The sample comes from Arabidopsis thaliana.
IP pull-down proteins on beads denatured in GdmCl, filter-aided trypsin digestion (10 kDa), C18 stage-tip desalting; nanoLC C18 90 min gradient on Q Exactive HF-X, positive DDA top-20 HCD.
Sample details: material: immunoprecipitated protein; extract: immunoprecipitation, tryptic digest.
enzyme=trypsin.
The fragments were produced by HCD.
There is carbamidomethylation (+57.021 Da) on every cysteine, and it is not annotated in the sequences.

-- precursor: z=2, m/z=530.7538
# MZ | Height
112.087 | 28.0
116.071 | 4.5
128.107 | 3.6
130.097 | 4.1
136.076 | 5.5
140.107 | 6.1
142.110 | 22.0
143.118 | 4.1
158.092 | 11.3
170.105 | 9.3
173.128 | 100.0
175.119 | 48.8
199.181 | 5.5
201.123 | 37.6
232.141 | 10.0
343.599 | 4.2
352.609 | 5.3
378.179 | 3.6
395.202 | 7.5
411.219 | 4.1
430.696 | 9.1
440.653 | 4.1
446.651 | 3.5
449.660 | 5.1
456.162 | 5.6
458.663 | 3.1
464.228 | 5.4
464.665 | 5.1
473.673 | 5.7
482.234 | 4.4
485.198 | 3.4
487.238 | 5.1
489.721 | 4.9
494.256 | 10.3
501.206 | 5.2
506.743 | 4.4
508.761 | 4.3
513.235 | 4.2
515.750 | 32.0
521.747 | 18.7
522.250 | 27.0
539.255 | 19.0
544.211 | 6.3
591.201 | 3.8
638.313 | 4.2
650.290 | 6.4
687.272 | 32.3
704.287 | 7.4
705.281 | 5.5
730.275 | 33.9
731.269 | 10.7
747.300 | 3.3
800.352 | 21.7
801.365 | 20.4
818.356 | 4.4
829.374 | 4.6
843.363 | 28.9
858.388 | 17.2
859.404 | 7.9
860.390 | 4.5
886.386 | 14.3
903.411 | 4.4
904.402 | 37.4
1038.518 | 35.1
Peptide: SLIGEGSYGR + a sodium ion in place of a proton (+21.982 Da) (site open)
Confidence: 90%
Observed mass: 1059.493 Da
What each peak is: 173.128: a2 | 175.119: y1 | 201.123: b2 | 730.275: y7-NH3 | 843.363: y8-NH3 | 112.087: imm(R-NH3) | 522.250: b5 | 539.255: y5 | 521.747: precursor-H2O 2+ | 886.386: b9 | 158.092: y1-NH3 | 494.256: a5 | 232.141: y2 | 430.696: y8 2+ | 395.202: y3 | 136.076: imm(Y) | 464.228: y4-H2O | 487.238: y9 2+ | 829.374: b8 | 860.390: y8 | 482.234: y4 | 378.179: y3-NH3 | 747.300: y7